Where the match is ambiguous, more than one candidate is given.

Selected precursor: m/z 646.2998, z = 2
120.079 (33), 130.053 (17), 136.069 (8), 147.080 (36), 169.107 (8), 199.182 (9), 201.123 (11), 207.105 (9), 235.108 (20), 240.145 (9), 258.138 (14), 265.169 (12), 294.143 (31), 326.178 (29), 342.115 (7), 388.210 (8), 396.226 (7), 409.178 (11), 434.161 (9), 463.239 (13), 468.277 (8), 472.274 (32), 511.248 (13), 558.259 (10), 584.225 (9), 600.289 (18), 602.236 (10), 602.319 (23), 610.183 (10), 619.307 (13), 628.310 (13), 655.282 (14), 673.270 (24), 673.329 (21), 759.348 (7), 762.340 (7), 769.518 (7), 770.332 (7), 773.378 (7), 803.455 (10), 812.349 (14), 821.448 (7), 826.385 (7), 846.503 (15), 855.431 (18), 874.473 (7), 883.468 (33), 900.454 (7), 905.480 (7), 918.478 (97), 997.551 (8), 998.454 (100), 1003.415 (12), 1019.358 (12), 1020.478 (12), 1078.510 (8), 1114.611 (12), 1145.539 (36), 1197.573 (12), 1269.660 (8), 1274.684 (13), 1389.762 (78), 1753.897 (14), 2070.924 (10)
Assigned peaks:
147.080: y_1 +Q
294.143: y_2 +F
409.178: y_3 +D
619.307: y_5 +PL
240.145: b_3 +APA
558.259: b_7
673.270: b_8 +D
770.332: b_9 +P
998.454: b_11 +LD
1145.539: b_12 +F
130.053: y_1-NH3
655.282: b_8-H2O
326.178: int(DPL)
120.079: imm(F)
Leading candidate: APASGSSDPLDFQ, probability 0.99
Elemental formula: C55H82N14O22
Intensity explained: 33%
Backbone bonds with an ion: 7 of 12
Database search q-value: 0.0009
Organism: Homo sapiens
Precursor neutral mass: 1290.585 Da

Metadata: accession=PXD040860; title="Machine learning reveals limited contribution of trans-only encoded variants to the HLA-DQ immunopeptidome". The sample was taken from Homo sapiens. Conditions of this sample: run type: fraction series; strain: IHW09063; material: HLA-homozygous B lymphoblastoid cells; medium: RPMI with 15% fetal bovine serum and sodium pyruvate; extract: HLA-DQ-bound peptides (SPVL3 antibody affinity eluate); fraction: RP-HPLC fraction 20. The samples were not digested with a protease. Analysis was carried out on TripleTOF 5600.